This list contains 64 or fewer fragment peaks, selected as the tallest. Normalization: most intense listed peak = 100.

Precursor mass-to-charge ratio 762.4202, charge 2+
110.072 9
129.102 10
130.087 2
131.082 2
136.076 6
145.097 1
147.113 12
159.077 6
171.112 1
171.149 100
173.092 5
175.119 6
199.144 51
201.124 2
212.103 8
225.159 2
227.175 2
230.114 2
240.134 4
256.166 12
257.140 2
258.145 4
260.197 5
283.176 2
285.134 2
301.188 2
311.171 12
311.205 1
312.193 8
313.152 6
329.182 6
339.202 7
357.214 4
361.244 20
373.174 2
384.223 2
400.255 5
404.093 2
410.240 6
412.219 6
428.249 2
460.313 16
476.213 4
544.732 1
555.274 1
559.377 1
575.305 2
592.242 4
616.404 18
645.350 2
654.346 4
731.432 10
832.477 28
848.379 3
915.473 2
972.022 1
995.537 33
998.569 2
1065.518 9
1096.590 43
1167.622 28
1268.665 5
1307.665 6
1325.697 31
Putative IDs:
1) VVGTATYTDGVVTLK | 99%
Mods: none
Molecular formula: C68H114N16O23
Monoisotopic mass: 1522.8243 Da
Mass error: +1.0 ppm
Intensity explained: 83%
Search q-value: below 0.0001
Species: Nitrososphaera viennensis
Peak annotations: 171.149 a2, 199.144 b2, 1096.590 y10, 995.537 y9, 1325.697 y13, 1167.622 y11, 832.477 y8, 361.244 y3, 616.404 y6, 460.313 y4, 256.166 b3, 147.113 y1, 731.432 y7, 129.102 y1-H2O, 212.103 GTA-H2O internal, 339.202 b4-H2O, 159.077 GT internal, 329.182 VGTA internal, 410.240 b5-H2O, 136.076 Y immonium, 173.092 TA internal, 400.255 a5, 1268.665 y12, 260.197 y2, 654.346 y13-H2O²⁺, 240.134 VGT-H2O internal, 357.214 b4, 258.145 VGT internal, 428.249 b5, 130.087 y1-NH3, 131.082 GT-CO internal, 230.114 GTA internal, 373.174 TDGV internal, 201.124 VT internal, 145.097 TA-CO internal, 559.377 y5

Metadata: Species sampled: Nitrososphaera viennensis EN76. The sample: strain: EN76; material: cells; treatment: copper limitation (TETA chelator); time: 13 days; extract: TRIzol protein extract. Enzyme: trypsin. The instrument in this experiment was Q Exactive Plus. The software merged each recognised isotope cluster into one peak at charge 1.